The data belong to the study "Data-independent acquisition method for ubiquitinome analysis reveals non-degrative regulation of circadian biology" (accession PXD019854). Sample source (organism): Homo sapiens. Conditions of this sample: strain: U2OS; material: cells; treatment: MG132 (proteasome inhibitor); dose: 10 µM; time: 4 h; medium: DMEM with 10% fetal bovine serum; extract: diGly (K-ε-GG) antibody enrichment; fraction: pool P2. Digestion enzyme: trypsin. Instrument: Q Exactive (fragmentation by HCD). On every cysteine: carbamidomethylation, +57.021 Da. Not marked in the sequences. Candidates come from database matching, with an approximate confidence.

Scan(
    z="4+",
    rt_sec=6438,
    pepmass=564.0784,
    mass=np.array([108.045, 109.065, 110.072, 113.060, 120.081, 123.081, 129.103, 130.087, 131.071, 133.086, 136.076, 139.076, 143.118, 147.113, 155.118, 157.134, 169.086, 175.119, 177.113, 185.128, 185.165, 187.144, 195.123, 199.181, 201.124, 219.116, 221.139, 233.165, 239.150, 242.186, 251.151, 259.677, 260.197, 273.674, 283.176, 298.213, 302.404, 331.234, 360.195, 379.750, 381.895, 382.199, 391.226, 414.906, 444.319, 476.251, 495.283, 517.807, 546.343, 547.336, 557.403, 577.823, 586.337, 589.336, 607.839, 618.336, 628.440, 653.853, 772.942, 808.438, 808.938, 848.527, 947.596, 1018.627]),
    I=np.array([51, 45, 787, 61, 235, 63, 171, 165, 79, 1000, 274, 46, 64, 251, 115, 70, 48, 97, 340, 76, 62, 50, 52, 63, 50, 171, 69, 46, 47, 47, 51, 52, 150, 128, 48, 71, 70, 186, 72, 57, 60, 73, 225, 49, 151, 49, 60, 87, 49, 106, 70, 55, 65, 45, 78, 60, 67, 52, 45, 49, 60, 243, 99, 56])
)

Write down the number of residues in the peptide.
It contains 20 residues.

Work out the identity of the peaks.
147.113 y1, 260.197 y2, 331.234 y3, 444.319 y4, 557.403 y5, 628.440 y6, 848.527 y8, 947.596 y9, 1018.627 y10, 772.942 y14(2+), 360.195 b3, 618.336 b10(2+), 653.853 b11(2+), 129.103 y1-H2O, 130.087 y1-NH3, 242.186 y2-H2O, 546.343 b5-CH4SO, 219.116 a2, 157.134 int. AL-CO, 185.128 int. AL, 251.151 int. LH, 298.213 int. ALL, 110.072 imm H, 120.081 imm F, 136.076 imm Y

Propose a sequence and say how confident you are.
* M[+15.9949]VLLHVLFEHAVGYALLALK (0.99)

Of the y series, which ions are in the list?
y1, y2, y3, y4, y5, y6, y8, y9, y10 and y14.

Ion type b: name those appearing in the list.
b3, b10 and b11.